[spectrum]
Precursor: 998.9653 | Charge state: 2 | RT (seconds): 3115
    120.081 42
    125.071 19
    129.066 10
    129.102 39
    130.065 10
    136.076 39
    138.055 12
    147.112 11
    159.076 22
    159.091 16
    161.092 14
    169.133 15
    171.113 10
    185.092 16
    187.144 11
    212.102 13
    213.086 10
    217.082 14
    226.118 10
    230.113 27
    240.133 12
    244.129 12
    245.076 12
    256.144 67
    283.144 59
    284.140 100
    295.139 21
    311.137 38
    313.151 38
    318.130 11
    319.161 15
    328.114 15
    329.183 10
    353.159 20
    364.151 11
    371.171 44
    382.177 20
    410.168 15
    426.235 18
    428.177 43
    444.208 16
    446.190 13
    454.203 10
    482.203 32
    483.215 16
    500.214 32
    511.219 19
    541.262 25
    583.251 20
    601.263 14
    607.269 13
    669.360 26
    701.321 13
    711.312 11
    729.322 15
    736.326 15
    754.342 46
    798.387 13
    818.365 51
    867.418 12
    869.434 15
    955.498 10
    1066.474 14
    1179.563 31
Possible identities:
1. FYAEKDPSQIPWSETGAA (confidence 0.90)
Mods: none | Formula: C91H129N21O30 | Calculated mass: 1995.9214 Da | Intensity explained: 52% | Bond coverage: 8 of 17 | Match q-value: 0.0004 | Termini: one end was not made by the enzyme
Annotated peaks: 120.081 = imm(F) | 136.076 = imm(Y) | 159.091 = imm(W) | 161.092 = y2 | 212.102 = int(TGA-18) | 230.113 = int(TGA) | 283.144 = a2 | 295.139 = int(PSQ-18) | 311.137 = b2 | 313.151 = int(PSQ) | 318.130 = int(SET) | 319.161 = y4 | 329.183 = int(AEK) | 353.159 = int(PWS-18) | 364.151 = int(YAE) | 371.171 = int(PWS) | 382.177 = b3 | 426.235 = int(PSQI) | 428.177 = int(DPSQ) | 444.208 = int(AEKD) | 500.214 = int(PWSE) | 511.219 = b4 | 601.263 = int(PWSET) | 736.326 = b6-18 | 754.342 = b6 | 818.365 = y8 | 1066.474 = b9 | 1179.563 = b10

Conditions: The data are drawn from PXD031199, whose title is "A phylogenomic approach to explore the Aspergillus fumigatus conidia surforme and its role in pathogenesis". Sample details: material: conidial surface peptides (trypsin shaving); medium: potato dextrose agar. Peptides were generated by digestion with trypsin. The experiment used Q Exactive HF as its mass spectrometer.